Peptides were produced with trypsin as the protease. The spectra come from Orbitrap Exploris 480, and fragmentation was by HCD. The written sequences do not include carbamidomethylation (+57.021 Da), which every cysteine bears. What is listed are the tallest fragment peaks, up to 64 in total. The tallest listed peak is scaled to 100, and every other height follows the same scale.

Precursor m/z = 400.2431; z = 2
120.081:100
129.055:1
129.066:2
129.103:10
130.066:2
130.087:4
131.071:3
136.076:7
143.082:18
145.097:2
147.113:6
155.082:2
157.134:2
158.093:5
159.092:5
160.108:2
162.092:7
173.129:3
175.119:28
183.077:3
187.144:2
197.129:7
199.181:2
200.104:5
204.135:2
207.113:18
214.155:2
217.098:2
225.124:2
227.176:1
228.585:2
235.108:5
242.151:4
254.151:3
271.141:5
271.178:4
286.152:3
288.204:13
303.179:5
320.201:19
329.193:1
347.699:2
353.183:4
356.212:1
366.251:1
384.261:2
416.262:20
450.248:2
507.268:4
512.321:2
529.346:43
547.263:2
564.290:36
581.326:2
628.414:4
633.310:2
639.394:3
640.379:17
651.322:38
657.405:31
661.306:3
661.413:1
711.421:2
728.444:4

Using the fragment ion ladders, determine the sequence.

Precursor at m/z 400.2431 and 2+, hence neutral mass 798.472 Da.

We read the y series from the C-terminus, starting from water plus a proton (19.018):
y1 175.119: +156.101 = R
y2 288.204: +113.085 = L/I
y3 416.262: +128.058 = Q
y4 529.346: +113.084 = L/I
y5 657.405: +128.059 = Q
y6 728.444: +71.039 = A
From the final y ion to the full peptide (MH+): 71.03 = A

b series, read from the N-terminus, beginning at a proton (1.007):
b2 143.082: +142.075 = possibly A + A
b3 271.141: +128.059 = Q

Matched to AAQLQLR, 798.471 Da calc. Note that the steps do not separate L from I.

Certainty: 99%
Assigned peaks:
m/z 175.119: y1
m/z 288.204: y2
m/z 416.262: y3
m/z 529.346: y4
m/z 657.405: y5
m/z 728.444: y6
m/z 143.082: b2
m/z 271.141: b3
m/z 158.093: y1-17
m/z 271.178: y2-17
m/z 512.321: y4-17
m/z 640.379: y5-17
m/z 711.421: y6-17
m/z 356.212: y6-17^2+
Likely interfering peptide: FSGGFGAR, 2+, precursor 399.70. Ions: b2 235.108, y3 303.179, y4 450.248, y5 507.268, y6 564.290, y7 651.322